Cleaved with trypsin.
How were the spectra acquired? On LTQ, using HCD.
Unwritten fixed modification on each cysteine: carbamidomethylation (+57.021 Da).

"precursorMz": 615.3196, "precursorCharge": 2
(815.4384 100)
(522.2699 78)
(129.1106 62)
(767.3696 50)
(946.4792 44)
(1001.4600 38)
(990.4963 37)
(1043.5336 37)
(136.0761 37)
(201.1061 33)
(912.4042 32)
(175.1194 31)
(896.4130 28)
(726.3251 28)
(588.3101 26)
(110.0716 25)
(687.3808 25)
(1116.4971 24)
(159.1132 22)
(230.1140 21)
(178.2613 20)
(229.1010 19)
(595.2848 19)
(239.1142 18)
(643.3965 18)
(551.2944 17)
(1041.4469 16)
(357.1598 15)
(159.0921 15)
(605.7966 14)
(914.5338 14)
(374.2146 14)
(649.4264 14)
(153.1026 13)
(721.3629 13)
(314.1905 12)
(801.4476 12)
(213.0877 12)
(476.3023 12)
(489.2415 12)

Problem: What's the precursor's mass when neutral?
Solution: The value is 1228.625 Da, the product of (m/z − 1.00728) and 2.

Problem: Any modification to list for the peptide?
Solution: No reportable modification.

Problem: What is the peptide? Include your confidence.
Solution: SVPMGAVVDQAR
Certainty: 99%

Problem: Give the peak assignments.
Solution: [(175.1194, "y(1)"), (374.2146, "y(3)"), (489.2415, "y(4)"), (588.3101, "y(5)"), (687.3808, "y(6)"), (815.4384, "y(8)"), (946.4792, "y(9)"), (1043.5336, "y(10)"), (522.2699, "y(10)++"), (159.1132, "a(2)"), (357.1598, "int(PMGA)")]

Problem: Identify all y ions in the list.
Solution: y1, y3, y4, y5, y6, y8, y9 and y10.

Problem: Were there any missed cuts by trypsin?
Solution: Missed cleavages: none.